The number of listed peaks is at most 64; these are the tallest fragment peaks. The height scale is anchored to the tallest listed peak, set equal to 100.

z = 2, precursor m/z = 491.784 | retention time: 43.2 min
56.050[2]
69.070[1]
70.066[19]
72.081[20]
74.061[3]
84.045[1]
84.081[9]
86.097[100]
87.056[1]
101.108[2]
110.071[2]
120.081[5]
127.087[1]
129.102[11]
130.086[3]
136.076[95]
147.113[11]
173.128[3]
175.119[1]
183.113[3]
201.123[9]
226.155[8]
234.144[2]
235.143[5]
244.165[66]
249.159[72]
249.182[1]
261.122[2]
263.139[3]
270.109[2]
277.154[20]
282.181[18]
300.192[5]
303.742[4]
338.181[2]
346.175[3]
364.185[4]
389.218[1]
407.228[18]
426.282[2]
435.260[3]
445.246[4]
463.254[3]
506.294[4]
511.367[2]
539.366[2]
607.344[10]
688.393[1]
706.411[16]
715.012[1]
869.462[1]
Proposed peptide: LYVTVYPK
P(correct): 0.99
Modified residues: none; Chemical formula: C49H75N9O12; Calculated mass: 981.5535 Da; Explained intensity: 93%; Bonds covered: 6 of 7; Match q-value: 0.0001; Source protein: Alanine--tRNA ligase (alaS, A0ABM9MYZ5); Taxon: Fructobacillus tropaeoli; Measured neutral mass: 981.553 Da
Interpreted peaks:
| m/z | ion |
|---|---|
| 70.066 | immonium P |
| 72.081 | immonium V |
| 74.061 | immonium T |
| 84.081 | immonium K-NH3 |
| 86.097 | immonium L/I |
| 101.108 | immonium K |
| 129.102 | y1-H2O |
| 130.086 | y1-NH3 |
| 136.076 | immonium Y |
| 147.113 | y1 |
| 173.128 | VT-CO internal |
| 183.113 | VT-H2O internal |
| 201.123 | VT internal |
| 226.155 | y2-H2O |
| 235.143 | YV-CO internal |
| 244.165 | y2 |
| 249.159 | a2 |
| 261.122 | YP internal |
| 263.139 | YV internal |
| 277.154 | b2 |
| 282.181 | VTV-H2O internal |
| 300.192 | VTV internal |
| 346.175 | YVT-H2O internal |
| 364.185 | YVT internal |
| 389.218 | y3-H2O |
| 407.228 | y3 |
| 463.254 | YVTV internal |
| 506.294 | y4 |
| 607.344 | y5 |
| 706.411 | y6 |

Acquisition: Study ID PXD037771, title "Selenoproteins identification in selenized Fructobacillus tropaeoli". Sample origin: Fructobacillus tropaeoli. Sample conditions: strain: CRL 2034; material: cell-free extract; medium: MRSf; time: 24 h growth; extract: size-exclusion chromatography selenium peak fraction, trypsin digest. Digested with trypsin. Fragment spectra were generated by HCD and measured on Q Exactive HF.